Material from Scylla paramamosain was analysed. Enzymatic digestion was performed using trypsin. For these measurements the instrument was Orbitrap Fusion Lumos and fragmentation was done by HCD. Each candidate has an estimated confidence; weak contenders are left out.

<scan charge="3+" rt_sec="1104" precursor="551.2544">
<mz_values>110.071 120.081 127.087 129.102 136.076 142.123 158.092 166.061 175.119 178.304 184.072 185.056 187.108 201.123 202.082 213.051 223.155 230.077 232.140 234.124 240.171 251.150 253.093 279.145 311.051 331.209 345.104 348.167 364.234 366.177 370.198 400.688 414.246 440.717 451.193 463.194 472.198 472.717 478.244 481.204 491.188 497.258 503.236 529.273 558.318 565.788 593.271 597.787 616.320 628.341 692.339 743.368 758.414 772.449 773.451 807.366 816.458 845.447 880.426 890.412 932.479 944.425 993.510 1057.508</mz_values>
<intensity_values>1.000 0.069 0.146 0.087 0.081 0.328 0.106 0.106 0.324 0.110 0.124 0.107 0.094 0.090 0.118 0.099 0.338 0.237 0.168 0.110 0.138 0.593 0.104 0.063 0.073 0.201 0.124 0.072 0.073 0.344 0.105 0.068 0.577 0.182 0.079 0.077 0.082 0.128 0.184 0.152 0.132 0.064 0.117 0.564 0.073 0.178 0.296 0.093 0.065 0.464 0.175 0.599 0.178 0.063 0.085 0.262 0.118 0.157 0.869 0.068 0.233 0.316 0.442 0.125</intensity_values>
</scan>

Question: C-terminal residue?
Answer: R (arginine).

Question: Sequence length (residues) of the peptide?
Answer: Peptide length = 14 residues.

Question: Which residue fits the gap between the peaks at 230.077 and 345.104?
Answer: Delta = 115.027; match: aspartate (D) (residue mass 115.027).

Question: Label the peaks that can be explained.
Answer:
- 110.071: imm. H
- 158.092: y1-NH3
- 175.119: y1
- 202.082: a2
- 213.051: b2-NH3
- 230.077: b2
- 232.140: y2
- 331.209: y3
- 345.104: b3
- 364.234: int. IHL
- 366.177: int. DIH
- 414.246: y4-CH4SO
- 440.717: y8-CH4SO++
- 472.198: b8-NH3++
- 472.717: y8++
- 478.244: y4
- 481.204: int. DDIH
- 503.236: int. HLHD
- 529.273: y5-CH4SO
- 565.788: y10-CH4SO++
- 593.271: y5
- 597.787: y10++
- 628.341: y6-CH4SO
- 692.339: y6
- 743.368: y7-CH4SO
- 807.366: y7
- 880.426: y8-CH4SO
- 944.425: y8
- 993.510: y9-CH4SO
- 1057.508: y9

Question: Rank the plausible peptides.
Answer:
1. NDDIHLHDVDM[+15.9949]VGR (confidence 99%)

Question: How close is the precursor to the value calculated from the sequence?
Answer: Taking 551.2546 as the calculated m/z, the error equals -0.4 ppm.

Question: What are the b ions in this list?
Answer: b2 and b3.

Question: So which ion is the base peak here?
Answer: The m/z 110.071 peak is imm. H, meaning the immonium ion of histidine.

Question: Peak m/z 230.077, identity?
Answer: For m/z 230.077, the assignment is b2: the first 2 residues (ND), charge 1+.